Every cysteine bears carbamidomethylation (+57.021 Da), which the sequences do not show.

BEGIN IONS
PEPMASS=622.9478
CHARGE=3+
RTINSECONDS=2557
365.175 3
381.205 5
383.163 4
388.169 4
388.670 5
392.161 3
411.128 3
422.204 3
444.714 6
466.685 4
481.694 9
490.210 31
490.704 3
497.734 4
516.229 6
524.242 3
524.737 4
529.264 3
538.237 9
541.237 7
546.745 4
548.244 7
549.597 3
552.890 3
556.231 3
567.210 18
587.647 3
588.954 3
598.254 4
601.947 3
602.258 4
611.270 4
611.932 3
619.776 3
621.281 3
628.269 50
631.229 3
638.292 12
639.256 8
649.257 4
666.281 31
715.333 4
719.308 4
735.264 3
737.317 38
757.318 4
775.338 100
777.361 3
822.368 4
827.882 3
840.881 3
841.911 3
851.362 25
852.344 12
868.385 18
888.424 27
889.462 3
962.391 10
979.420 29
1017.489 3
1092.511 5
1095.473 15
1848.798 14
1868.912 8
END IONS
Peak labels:
381.205,y3 +YAK
541.237,y4 +C
628.269,y5 +S
775.338,y6 +F
388.169,y6++
888.424,y7 +L
444.714,y7++
840.881,y14++
567.210,b5
666.281,b6 +V
737.317,b7 +A
851.362,b8 +N
979.420,b9 +Q
490.210,b9++
1092.511,b10 +L
546.745,b10++
757.318,y6-H2O
649.257,b6-NH3
719.308,b7-H2O
962.391,b9-NH3
481.694,b9-NH3++
538.237,b10-NH3++
611.270,b11-H2O++
852.344,b15-NH3++
411.128,internal-SCY
Interpretation: ADHQDVANQLFSCYAK, probability 99%
Mods: only the fixed ones
Calculated mass: 1865.8366 Da
Matched intensity: 69%
Cleavages seen: 10 of 15
Measured neutral mass: 1865.822 Da
Order taken from the database: A1-D2, H3-D5, Y14-K16

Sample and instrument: Protease: trypsin.